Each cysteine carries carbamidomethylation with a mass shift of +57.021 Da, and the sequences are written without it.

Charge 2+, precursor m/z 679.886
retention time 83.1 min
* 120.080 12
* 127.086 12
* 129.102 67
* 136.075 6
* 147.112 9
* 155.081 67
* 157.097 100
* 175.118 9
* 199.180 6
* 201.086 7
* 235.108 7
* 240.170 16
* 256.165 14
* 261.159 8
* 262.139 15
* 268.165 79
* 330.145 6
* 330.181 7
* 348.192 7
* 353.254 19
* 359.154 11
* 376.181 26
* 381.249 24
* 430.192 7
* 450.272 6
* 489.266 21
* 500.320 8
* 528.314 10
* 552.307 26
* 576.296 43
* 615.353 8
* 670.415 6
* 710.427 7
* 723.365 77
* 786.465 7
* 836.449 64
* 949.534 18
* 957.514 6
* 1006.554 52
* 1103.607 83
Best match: (carb)-LVPGIIFSLNDK [99%]
Mods: carbamylation on the N-terminus
Formula: C63H103N15O18
Calculated monoisotopic mass: 1357.7606 Da
Intensity explained: 89%
Bonds covered: 11 of 11
Protein's organism: Homo sapiens
Observed mass: 1357.757 Da
Peak identities: Imm-F = 120.080, internal-PG-28 = 127.086, a1 = 129.102, y1 = 147.112, internal-PG = 155.081, b1 = 157.097, internal-FS = 235.108, b2 = 256.165, internal-IF = 261.159, y2 = 262.139, internal-PGI = 268.165, internal-IFS-18 = 330.181, internal-IFS = 348.192, y3-17 = 359.154, y3 = 376.181, internal-PGII = 381.249, internal-SLND = 430.192, y4 = 489.266, internal-PGIIF = 528.314, y10(2+) = 552.307, y5 = 576.296, internal-PGIIFS = 615.353, y6 = 723.365, y7 = 836.449, y8 = 949.534, y9 = 1006.554, y10 = 1103.607

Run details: The material is from Homo sapiens. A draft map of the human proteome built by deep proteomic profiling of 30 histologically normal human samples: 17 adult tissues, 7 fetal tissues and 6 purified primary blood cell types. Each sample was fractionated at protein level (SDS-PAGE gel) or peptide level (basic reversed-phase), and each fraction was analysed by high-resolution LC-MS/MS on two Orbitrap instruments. Sample details: clinical group: histologically normal; time: adult; material: monocytes; extract: basic reversed-phase peptide fractionation; method: basic reversed-phase fractionation, LTQ Orbitrap Elite; fraction: 06. The experiment used HCD for fragmentation.